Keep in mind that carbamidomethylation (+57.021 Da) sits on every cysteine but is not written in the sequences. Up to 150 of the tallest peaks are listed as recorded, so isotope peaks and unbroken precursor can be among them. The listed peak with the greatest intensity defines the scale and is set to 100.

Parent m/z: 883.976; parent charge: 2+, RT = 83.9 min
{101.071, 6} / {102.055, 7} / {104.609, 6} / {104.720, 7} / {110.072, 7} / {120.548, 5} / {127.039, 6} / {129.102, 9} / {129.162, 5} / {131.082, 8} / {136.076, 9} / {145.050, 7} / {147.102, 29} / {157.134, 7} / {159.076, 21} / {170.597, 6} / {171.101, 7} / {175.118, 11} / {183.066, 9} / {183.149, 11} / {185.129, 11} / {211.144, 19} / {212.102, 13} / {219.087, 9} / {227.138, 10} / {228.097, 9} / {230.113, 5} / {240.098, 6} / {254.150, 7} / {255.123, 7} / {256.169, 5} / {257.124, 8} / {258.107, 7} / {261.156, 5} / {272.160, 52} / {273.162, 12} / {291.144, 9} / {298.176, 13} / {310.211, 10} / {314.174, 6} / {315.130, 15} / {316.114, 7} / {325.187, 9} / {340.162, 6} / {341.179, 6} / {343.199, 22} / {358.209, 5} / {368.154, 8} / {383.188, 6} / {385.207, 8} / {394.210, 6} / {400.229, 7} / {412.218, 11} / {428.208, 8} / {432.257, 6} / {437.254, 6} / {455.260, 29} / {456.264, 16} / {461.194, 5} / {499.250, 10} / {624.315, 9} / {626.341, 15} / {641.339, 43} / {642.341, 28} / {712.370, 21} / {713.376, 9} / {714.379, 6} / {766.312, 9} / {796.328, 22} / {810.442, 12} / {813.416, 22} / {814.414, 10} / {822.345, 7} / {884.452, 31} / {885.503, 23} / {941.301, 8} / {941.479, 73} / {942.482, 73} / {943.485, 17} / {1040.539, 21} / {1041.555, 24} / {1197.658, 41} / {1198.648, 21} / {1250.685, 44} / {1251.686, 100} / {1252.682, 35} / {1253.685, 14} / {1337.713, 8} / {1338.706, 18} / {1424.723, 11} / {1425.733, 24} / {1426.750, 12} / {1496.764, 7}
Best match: SALASSPLVGATAPGSGPAR
Reliability: 99%
Modified residues: none
Formula: C75H127N23O26
Intensity explained: 44%
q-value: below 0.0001
Protein: Protein kinase domain-containing protein (CHLRE_03g164250v5, A0A2K3DWM0)
Position in protein: 1923-1942
Protein's organism: Chlamydomonas reinhardtii
Observed mass: 1765.937 Da
Residues whose order the peaks leave open: S1-A2, P7-L8, G10-A11, P14-S16, P18-A19
Explained peaks:
a2: 131.082
b2: 159.076
y1: 175.118
int GAT-18: 212.102
int GAT: 230.113
b3-18: 254.150
b3: 272.160
b3 iso1: 273.162
int SPL: 298.176
int PLV: 310.211
b4-18: 325.187
int ATAP: 341.179
b4: 343.199
int SSPL: 385.207
y4: 400.229
b5-18: 412.218
b6-18: 499.250
y7-17: 624.315
y7: 641.339
y7 iso1: 642.341
y8: 712.370
y8 iso1: 713.376
y8 iso2: 714.379
y9: 813.416
y9 iso1: 814.414
y11: 941.479
y11 iso1: 942.482
y11 iso2: 943.485
y12: 1040.539
y14: 1250.685
y15: 1337.713
b17: 1424.723

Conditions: Biological source: Chlamydomonas reinhardtii. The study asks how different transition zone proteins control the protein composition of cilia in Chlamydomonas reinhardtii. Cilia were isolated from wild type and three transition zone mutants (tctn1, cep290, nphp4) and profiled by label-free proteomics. Recorded for this sample: strain: 21gr (CC-1690, mt+); genotype: wild type; material: cilia. The protein sample was treated with trypsin for digestion. MS instrument: Q Exactive HF | fragmentation: HCD.